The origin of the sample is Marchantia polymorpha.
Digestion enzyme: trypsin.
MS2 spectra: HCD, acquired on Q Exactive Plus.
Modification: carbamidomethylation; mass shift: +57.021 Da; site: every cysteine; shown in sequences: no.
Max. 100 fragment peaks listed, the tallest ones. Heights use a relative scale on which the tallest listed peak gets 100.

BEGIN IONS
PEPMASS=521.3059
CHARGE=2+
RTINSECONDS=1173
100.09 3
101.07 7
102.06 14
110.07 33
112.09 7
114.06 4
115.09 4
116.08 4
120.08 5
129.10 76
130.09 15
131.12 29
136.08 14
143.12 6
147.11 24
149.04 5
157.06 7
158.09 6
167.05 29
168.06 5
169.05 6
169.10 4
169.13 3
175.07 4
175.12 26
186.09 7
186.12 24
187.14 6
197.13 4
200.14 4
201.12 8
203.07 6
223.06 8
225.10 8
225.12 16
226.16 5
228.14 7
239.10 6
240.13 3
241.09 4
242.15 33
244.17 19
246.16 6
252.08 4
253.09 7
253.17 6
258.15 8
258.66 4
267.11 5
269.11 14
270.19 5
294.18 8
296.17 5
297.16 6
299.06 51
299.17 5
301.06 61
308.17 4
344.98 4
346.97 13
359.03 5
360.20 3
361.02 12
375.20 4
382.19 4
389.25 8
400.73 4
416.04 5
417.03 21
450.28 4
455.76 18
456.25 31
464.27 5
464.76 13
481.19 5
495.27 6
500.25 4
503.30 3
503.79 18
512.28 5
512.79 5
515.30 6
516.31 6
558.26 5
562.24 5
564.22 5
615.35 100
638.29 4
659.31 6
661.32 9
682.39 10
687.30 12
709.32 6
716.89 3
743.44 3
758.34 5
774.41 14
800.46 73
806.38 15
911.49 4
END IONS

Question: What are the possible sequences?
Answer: LQGKPETLR
Match probability: 0.99
Other candidates: none in contention

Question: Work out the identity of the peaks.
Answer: 175.12 y1, 389.25 y3, 615.35 y5, 308.17 y5(2+), 743.44 y6, 800.46 y7, 400.73 y7(2+), 464.76 y8(2+), 242.15 b2, 299.17 b3, 158.09 y1-NH3, 270.19 y2-H2O, 911.49 y8-NH3, 455.76 y8-H2O(2+), 456.25 y8-NH3(2+), 225.12 b2-NH3, 512.79 prec-NH3(2+), 101.07 imm(Q), 102.06 imm(E), 112.09 imm(R-NH3)

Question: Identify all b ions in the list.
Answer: b2 and b3.

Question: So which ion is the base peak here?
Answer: m/z 615.35 corresponds to y5, i.e. the last 5 residues (PETLR), charge 1+.